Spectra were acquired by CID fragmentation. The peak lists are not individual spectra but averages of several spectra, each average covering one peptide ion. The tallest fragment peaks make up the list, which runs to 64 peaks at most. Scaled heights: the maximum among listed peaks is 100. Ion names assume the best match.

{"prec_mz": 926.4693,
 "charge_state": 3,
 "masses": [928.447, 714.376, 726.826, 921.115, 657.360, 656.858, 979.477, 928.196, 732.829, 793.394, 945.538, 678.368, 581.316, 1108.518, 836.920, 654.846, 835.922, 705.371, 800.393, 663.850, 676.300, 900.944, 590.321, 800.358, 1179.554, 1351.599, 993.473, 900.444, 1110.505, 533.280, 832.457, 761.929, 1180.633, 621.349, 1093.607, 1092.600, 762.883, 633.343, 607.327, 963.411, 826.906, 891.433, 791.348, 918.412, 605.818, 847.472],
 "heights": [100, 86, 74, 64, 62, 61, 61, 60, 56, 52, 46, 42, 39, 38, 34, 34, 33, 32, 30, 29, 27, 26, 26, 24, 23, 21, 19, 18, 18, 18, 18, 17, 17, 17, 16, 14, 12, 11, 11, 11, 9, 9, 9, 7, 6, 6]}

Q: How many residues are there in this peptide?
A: Peptide length = 25 residues.

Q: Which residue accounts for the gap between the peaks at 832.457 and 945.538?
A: The gap is 113.081, which matches leucine or isoleucine (L/I), residue mass 113.084.

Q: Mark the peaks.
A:
mz,ion
621.349,y(5)
678.368,y(6) +G
793.394,y(7) +D
979.477,y(8) +W
1108.518,y(9) +E
1179.554,y(10) +A
533.280,b(5)
832.457,b(8) +VSL
945.538,b(9) +I
1092.600,b(10) +F
590.321,b(11)^2 +S
663.850,b(12)^2 +F
714.376,b(13)^2 +T
791.348,y(14)-NH3^2
581.316,b(11)-H2O^2
654.846,b(12)-H2O^2
705.371,b(13)-H2O^2
762.883,b(14)-NH3^2
826.906,b(16)-NH3^2
891.433,b(17)-NH3^2
1093.607,b(10) M+1

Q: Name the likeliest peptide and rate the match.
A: VPQHAVSLIFSFTNGAEWDGPYTLK
Estimated probability: 99%
Other possibilities: n/a

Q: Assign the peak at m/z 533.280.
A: The peak at m/z 533.280 is assigned to b(5), which represents the first 5 residues (VPQHA), charge 1+.

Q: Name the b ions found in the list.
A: b5, b8, b9, b10, b11, b12 and b13.

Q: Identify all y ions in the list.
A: y5, y6, y7, y8, y9 and y10.